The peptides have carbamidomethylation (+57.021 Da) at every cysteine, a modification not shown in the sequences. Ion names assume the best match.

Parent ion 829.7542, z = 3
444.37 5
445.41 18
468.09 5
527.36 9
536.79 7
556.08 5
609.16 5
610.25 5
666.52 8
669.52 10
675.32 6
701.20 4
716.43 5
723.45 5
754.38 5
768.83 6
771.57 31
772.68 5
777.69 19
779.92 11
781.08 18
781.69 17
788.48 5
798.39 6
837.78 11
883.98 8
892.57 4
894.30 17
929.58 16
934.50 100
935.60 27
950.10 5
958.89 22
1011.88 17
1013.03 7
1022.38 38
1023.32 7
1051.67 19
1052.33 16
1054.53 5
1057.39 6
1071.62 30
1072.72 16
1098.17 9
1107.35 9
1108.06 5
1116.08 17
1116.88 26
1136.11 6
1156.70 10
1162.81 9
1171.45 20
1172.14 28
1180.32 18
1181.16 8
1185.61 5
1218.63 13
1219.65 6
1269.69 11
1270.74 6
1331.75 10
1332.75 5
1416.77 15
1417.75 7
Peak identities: 445.41 [y4], 723.45 [y6 +YD], 934.50 [y8 +PN], 1071.62 [y9 +H], 1218.63 [y10 +F], 1331.75 [y11 +L], 666.52 [y11++], 779.92 [y13++ +QV], 837.78 [y14++ +D], 894.30 [y15++ +I], 958.89 [y16++ +E], 1051.67 [y17++ +W], 1116.08 [y18++ +E], 1180.32 [y19++ +Q], 929.58 [b7], 1156.70 [b9 +QV], 1269.69 [b10 +L], 1416.77 [b11 +F], 777.69 [b12++ +H], 1022.38 [b16++], 1054.53 [y9-NH3], 1171.45 [b19++ or y19-H2O++], 935.60 [y8 M+1], 1072.72 [y9 M+1], 1219.65 [y10 M+1], 1270.74 [b10 M+1], 1332.75 [y11 M+1], 1417.75 [b11 M+1]
Peptide: KQEWEIDQVLFHPNYDLNAK
Confidence: 0.90
Other candidates: none
Mods: none
Formula: C114H167N29O34
Theoretical neutral mass: 2486.2230 Da
Mass error: +7.1 ppm
Observed mass: 2486.241 Da
Order taken from the database: Q8-V9, P13-N14, Y15-D16, L17-K20

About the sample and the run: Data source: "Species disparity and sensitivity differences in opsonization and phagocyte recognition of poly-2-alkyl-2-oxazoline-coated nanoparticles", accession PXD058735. Protease used: trypsin. Acquisition details: instrument LTQ Orbitrap, fragmentation CID. MS2 resolution: low (0.5 m/z tolerance).